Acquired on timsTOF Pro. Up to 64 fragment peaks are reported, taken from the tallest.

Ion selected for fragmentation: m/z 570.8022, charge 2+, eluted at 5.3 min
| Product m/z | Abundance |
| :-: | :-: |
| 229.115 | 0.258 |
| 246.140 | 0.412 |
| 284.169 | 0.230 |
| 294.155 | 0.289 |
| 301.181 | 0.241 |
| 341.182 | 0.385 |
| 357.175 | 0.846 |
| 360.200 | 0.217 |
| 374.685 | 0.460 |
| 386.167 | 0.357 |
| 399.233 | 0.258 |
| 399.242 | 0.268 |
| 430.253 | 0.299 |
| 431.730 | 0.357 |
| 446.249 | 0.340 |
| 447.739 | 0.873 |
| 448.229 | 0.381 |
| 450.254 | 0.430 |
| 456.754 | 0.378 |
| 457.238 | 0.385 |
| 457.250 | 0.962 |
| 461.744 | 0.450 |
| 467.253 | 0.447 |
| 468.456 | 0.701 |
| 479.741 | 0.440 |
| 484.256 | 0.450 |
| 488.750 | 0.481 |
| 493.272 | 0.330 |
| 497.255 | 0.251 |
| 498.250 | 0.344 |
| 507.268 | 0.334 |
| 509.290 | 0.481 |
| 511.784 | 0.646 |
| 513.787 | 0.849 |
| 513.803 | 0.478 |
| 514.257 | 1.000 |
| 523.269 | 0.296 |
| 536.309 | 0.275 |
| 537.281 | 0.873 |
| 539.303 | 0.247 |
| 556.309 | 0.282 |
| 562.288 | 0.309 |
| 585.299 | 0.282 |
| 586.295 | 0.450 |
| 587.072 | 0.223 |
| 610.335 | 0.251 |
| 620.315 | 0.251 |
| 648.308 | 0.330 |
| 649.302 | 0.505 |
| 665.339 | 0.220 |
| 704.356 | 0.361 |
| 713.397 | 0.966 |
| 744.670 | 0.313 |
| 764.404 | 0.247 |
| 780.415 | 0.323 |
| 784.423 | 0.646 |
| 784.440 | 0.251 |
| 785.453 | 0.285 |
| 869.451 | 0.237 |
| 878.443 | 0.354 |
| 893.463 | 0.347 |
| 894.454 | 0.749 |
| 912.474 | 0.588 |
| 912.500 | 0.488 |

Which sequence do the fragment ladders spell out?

In neutral form, the 2+ precursor at m/z 570.8022 has a mass of 1139.590 Da.

Series: y; read from: C-terminus; start: water plus a proton (19.018):
y? 514.257: +495.239 = a stretch that the mass alone does not identify
y? 585.299: +71.042 = A
y? 713.397: +128.098 = K
y? 784.423: +71.026 = A
y? 912.500: +128.077 = Q
Last y ion to MH+: 228.10 = a mass that would fit D + L/I, or E + V, or M + P, or N + N

Reading from the N-terminal end, the b series starts at a proton (1.007):
b2 229.115: +228.108 = a mass that would fit D + L/I, or E + V, or M + P
b3 357.175: +128.060 = Q
b5 556.309: +199.134 = a mass that would fit A + K
b7 764.404: +208.095 = a mass that would fit A + H
b8 893.463: +129.059 = E
Delta (MH+ - H2O - last b): 229.12 = a mass that would fit K + T, or Q + T

Joining the ladders at b 764.404 and y 514.257: 137.06 = H

These steps get as far as [228.108 Da]QAKAHE[229.12 Da], leaving the gaps open.

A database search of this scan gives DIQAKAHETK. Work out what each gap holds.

228.108: DI, 228.111 by calculation
229.12: TK, 229.143 by calculation
Total: 1139.593 Da calculated, 1139.590 Da from the precursor.

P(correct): 0.99
Identified fragments:
514.26  y4
585.30  y5
713.40  y6
784.42  y7
912.50  y8
456.75  y8++
229.12  b2
357.18  b3
556.31  b5
764.40  b7
893.46  b8
447.74  y8-H2O++
448.23  y8-NH3++
488.75  b9-H2O++
562.29  precursor-NH3++
399.23  int. QAKA